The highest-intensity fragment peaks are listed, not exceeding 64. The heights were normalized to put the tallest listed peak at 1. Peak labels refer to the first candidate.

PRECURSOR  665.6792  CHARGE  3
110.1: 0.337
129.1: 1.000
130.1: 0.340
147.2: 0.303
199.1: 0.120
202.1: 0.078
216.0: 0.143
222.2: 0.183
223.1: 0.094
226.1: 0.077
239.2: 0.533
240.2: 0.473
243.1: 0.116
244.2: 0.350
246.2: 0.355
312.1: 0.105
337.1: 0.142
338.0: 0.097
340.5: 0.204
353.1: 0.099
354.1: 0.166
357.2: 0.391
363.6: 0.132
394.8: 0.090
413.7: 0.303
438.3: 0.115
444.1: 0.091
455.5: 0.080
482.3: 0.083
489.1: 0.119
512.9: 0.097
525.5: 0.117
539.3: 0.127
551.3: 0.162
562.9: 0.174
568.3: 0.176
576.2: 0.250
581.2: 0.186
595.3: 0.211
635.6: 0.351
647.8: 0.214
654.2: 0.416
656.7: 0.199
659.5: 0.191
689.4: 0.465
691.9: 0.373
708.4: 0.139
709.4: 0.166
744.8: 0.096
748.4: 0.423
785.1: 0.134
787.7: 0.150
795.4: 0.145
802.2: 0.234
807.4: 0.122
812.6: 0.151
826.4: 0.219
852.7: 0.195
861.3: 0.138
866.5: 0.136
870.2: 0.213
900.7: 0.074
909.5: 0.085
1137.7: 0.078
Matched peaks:
ion	m/z
y1-H2O or b2++	129.1
b2-H2O	239.2
y6	689.4
y13++	748.4
b11++	654.2
y9+++ or y3-H2O	357.2
y12++	691.9
y2	246.2
y11++	635.6
immonium H	110.1
y7++	413.7
y1	147.2
y5	576.2
y7	826.4
y15++	870.2
b5-H2O	595.3
b3-NH3	354.1
b6-NH3	709.4
b7-H2O	795.4
b6-H2O	708.4
b15-H2O++	866.5
y4	489.1
b13-H2O++	744.8
b8-H2O	909.5
b4-H2O	482.3
b8-H2O++	455.5
Proposed sequence: QKNELLSNNQHLSNEVK
Certainty: 99%
Modified residues: none
Chemical formula: C83H139N27O30
Precursor error: -1.2 ppm
Share of listed intensity explained: 55%
Backbone bonds with an ion: 10 of 16
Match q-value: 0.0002
Order not shown by the fragments: Q1-K2, N3-E4, S7-Q10, N14-E15

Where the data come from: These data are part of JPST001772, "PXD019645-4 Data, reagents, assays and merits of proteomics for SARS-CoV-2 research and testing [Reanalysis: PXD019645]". The digest was prepared with trypsin. The experiment used Orbitrap Fusion Lumos as its mass spectrometer. Low-resolution MS/MS; allow 0.5 m/z on fragment masses.